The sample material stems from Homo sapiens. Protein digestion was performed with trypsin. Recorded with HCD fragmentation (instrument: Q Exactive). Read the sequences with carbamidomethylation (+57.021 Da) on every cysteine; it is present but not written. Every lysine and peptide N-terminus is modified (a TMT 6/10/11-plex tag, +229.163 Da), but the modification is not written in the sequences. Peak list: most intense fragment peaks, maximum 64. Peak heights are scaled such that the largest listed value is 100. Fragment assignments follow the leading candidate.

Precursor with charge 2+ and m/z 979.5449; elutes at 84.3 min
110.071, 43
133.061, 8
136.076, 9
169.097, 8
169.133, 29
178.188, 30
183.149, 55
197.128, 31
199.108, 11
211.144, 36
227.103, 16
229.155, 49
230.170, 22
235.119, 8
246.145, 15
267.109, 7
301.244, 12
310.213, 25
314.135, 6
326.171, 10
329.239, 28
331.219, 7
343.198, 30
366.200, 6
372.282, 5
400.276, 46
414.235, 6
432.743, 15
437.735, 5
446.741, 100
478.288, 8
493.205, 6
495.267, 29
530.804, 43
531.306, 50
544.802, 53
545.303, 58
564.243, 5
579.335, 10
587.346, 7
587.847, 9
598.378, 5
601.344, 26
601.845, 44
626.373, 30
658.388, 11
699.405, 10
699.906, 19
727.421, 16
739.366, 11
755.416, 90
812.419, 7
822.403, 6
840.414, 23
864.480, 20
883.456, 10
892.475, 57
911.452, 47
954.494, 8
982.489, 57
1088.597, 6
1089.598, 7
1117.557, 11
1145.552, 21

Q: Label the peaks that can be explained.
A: y1+ = 133.06, y2+ = 246.15, y3+ = 343.20, y4+ = 414.24, b1+ = 329.24, b2+ = 400.28, b4+ = 626.37, b5+ = 755.42, b6+ = 892.48, b8+ = 1088.60, b8++ = 544.80, b9++ = 601.34, y3-NH3+ = 326.17, b11-H2O++ = 699.41, a1+ = 301.24, a2+ = 372.28, a4+ = 598.38, a5+ = 727.42, a6+ = 864.48, internal PVL = 310.21, internal PEEH = 493.21, imm(H) = 110.07, whole tag = 230.17, b8++ 13C = 545.30, b8+ 13C = 1089.60

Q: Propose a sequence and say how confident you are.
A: VAPEEHPVLLTEAPLN
Conf.: very high
Competing matches: nothing close

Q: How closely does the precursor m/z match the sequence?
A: The calculated m/z is 979.5434, so the error is +1.5 ppm.

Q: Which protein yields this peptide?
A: Actin, cytoplasmic 2 (ACTG1, P63261), residues 96 to 111 (not unique: other genes encoding it, 1).

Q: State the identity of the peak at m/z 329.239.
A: The identity of the m/z 329.239 peak is b1+: the first residue (V), charge 1+.